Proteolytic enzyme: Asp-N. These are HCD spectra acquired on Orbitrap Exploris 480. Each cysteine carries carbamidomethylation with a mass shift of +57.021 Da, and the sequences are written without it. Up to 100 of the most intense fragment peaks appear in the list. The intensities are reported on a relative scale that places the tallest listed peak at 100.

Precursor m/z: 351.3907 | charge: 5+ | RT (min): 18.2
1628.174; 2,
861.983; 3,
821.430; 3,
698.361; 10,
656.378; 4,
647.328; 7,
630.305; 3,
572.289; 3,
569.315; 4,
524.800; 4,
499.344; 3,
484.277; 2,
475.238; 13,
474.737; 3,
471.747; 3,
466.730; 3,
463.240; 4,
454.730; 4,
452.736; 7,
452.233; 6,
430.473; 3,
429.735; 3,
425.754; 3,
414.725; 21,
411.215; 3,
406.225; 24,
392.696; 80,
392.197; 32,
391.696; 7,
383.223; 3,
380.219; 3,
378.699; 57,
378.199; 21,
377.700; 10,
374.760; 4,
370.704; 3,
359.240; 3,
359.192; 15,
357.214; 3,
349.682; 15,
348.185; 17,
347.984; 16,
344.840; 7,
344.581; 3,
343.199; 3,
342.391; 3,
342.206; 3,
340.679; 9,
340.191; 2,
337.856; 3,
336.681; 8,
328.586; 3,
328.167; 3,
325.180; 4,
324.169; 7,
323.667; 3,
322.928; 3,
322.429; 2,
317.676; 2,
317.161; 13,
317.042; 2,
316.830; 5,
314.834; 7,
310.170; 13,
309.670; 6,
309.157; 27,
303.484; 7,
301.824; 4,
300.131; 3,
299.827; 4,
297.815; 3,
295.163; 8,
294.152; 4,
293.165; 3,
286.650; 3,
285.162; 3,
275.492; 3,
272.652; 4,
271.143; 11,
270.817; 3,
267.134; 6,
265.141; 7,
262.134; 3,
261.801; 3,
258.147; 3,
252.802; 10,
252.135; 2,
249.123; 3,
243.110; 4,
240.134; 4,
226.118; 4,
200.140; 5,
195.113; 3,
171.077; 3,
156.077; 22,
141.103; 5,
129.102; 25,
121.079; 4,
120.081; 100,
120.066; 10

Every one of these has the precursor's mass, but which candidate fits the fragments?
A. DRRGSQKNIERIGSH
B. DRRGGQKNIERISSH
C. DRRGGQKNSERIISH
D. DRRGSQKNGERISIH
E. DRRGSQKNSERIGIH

A fits best.

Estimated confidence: 0.99
What each peak is:
mz,ion
406.225,y7++
156.077,y1+
414.725,b7++
348.185,prec-NH3^5 iso1
347.984,prec-NH3^5
349.682,y6++
698.361,y6+
340.679,y6-H2O++
314.834,b8+++
463.240,y8++
243.110,y2+
454.730,y8-NH3++
569.315,y5+
300.131,y3+
572.289,b5+
286.650,b5++
411.215,b3-NH3+
285.162,y5++
471.747,b8++